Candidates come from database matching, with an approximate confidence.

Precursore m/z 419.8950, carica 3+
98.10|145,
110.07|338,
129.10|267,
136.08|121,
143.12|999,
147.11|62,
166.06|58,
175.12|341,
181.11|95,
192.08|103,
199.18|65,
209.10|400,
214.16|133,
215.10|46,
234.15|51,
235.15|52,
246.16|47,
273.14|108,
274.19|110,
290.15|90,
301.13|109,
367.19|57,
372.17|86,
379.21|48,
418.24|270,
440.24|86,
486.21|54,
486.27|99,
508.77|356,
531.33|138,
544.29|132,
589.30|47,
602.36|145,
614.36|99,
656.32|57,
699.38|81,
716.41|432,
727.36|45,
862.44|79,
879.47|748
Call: no reliable match
Observed mass: 1256.663 Da

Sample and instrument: The sample comes from Borreliella burgdorferi. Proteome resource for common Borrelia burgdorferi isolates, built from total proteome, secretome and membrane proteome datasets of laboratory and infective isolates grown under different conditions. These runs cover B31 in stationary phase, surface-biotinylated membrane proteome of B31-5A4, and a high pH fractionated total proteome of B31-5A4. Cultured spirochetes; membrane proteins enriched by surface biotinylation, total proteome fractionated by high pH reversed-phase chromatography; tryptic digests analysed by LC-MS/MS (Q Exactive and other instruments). Sample conditions: run type: fraction series; strain: B31-5A4; extract: total proteome, high pH reversed-phase fractionation; fraction: fraction 4.